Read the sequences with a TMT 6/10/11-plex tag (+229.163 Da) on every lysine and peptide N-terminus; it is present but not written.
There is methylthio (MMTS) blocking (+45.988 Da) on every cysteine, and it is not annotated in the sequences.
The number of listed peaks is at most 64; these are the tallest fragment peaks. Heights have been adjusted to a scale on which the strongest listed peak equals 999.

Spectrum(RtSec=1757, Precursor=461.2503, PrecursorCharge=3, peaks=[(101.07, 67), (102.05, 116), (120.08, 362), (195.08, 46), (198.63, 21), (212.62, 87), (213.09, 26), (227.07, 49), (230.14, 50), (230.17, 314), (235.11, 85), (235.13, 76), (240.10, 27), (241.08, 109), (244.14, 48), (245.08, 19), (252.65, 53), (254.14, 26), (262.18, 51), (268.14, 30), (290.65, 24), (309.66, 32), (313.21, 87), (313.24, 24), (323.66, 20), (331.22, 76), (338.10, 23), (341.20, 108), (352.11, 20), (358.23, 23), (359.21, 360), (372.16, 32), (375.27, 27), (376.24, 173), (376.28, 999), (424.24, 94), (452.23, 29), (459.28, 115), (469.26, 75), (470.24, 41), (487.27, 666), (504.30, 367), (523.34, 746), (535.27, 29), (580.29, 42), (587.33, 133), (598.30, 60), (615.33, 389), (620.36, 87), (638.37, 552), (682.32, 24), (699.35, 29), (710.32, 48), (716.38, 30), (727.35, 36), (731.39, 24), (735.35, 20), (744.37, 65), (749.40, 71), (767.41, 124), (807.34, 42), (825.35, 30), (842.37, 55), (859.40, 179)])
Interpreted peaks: 376.28 -> y1, 523.34 -> y2, 262.18 -> y2²⁺, 638.37 -> y3, 767.41 -> y4, 359.21 -> b1, 487.27 -> b2, 615.33 -> b3, 744.37 -> b4, 859.40 -> b5, 620.36 -> y3-H2O, 749.40 -> y4-H2O, 469.26 -> b2-H2O, 470.24 -> b2-NH3, 598.30 -> b3-NH3, 727.35 -> b4-NH3, 842.37 -> b5-NH3, 331.22 -> a1, 459.28 -> a2, 587.33 -> a3, 716.38 -> a4, 227.07 -> internal ED-H2O, 245.08 -> internal ED, 101.07 -> immonium Q, 102.05 -> immonium E, 120.08 -> immonium F, 230.17 -> whole tag
Best match: EQQEDFK (confidence 0.99)
Mods: only the fixed ones; Chemical formula: C55[13C]8H98N12[15N]2O20; Calculated monoisotopic mass: 1380.7291 Da; Error: -0.0 ppm; Bonds covered: 6 of 6; Source protein: Myosin light chain 1/3, skeletal muscle isoform (Myl1, P05977); Observed mass: 1380.729 Da

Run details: The material is from Mus musculus. Sample details: strain: C57BL/6J; material: quadriceps muscle; extract: TiO2 phosphopeptide enrichment (acetyl-lysine flow-through); sex: female; mixed groups: young, aged, aged + Corylin, pooled reference. Peptides were generated by digestion with trypsin. Instrument used: Orbitrap Fusion Lumos.